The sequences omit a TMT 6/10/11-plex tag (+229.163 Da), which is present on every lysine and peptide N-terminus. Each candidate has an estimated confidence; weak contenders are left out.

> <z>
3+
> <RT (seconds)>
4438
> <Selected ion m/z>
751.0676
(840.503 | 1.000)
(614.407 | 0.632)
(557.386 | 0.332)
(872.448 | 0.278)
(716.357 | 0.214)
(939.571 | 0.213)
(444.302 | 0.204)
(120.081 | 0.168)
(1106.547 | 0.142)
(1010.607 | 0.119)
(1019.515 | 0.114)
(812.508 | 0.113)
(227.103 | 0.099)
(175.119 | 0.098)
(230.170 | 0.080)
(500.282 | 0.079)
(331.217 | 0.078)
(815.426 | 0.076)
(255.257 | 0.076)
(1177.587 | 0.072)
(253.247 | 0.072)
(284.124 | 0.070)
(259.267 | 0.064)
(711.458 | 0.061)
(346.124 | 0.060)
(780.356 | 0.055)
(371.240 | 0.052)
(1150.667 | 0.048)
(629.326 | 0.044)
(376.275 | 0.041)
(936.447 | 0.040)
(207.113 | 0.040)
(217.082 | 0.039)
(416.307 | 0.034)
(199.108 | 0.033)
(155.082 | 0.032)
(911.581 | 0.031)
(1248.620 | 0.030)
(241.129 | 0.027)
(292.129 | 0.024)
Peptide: TILGPEVAASFGVSEEIM(ox)R (99%)
Mods: oxidation on M18 | Calculated monoisotopic mass: 2250.1769 Da | Error: +1.8 ppm | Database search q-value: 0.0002 | Source protein: Cupin type-1 domain-containing protein (KIW84_076090, A0A9D4VX01) | Position in protein: 383-401 | Precursor neutral mass: 2250.181 Da | Order not fixed by the main ion series: A9-F11, G12-V13, S14-M18
Explained peaks:
- 120.08: immonium F
- 155.08: internal GP
- 175.12: y1
- 199.11: internal PE-CO
- 217.08: internal SE
- 227.10: internal PE
- 230.17: whole tag
- 284.12: internal GPE
- 292.13: internal SFG
- 331.22: b1
- 346.12: internal SEE
- 371.24: y3-CH4SO
- 416.31: a2
- 444.30: b2
- 500.28: y4-CH4SO
- 557.39: b3
- 614.41: b4
- 629.33: y5-CH4SO
- 711.46: b5
- 716.36: y6-CH4SO
- 780.36: y6
- 812.51: a6
- 815.43: y7-CH4SO
- 840.50: b6
- 872.45: y8-CH4SO
- 911.58: a7
- 936.45: y8
- 939.57: b7
- 1010.61: b8
- 1019.52: y9-CH4SO
- 1106.55: y10-CH4SO
- 1150.67: b10-H2O
- 1177.59: y11-CH4SO
- 1248.62: y12-CH4SO

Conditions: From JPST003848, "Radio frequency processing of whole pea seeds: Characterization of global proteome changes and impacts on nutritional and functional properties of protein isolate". The biological material was derived from Lathyrus oleraceus subsp. oleraceus. Protein digestion was performed with trypsin. Instrument used: Q Exactive.